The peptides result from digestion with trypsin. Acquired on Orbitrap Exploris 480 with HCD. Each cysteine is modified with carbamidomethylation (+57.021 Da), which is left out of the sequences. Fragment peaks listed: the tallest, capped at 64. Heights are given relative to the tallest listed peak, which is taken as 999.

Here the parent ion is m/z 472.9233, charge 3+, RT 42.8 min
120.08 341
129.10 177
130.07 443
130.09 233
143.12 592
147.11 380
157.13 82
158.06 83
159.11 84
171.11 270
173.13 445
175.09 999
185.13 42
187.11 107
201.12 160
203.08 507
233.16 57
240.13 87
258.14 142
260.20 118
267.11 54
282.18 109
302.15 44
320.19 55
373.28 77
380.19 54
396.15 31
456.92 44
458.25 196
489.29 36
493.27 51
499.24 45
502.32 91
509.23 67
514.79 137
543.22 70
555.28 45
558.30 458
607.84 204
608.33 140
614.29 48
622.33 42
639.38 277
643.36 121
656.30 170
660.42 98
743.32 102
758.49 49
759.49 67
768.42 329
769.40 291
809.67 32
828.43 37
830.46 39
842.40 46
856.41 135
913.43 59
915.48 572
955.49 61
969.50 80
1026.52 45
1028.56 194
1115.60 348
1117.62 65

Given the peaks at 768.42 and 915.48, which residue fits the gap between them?
For a gap of 147.06, the match is phenylalanine (F), with residue mass 147.07.

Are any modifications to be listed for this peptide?
No modification to report.

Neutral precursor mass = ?
1415.748 Da, the result of (m/z minus 1.00728) times 3.

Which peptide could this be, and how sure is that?
MAVSLFEHELIK
Assignment confidence: 99%

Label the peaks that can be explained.
147.11 y1, 260.20 y2, 373.28 y3, 502.32 y4, 639.38 y5, 320.19 y5^2+, 768.42 y6, 915.48 y7, 458.25 y7^2+, 1028.56 y8, 514.79 y8^2+, 1115.60 y9, 558.30 y9^2+, 607.84 y10^2+, 643.36 y11^2+, 203.08 b2, 302.15 b3, 129.10 y1-18, 130.09 y1-17, 175.09 a2, 143.12 internal-AV-28, 159.11 internal-VS-28, 171.11 internal-AV, 173.13 internal-SL-28, 187.11 internal-VS, 201.12 internal-SL, 240.13 internal-AVS-18, 258.14 internal-AVS, 267.11 internal-EH, 380.19 internal-HEL, 509.23 internal-EHEL, 543.22 internal-FEHE, 120.08 immonium F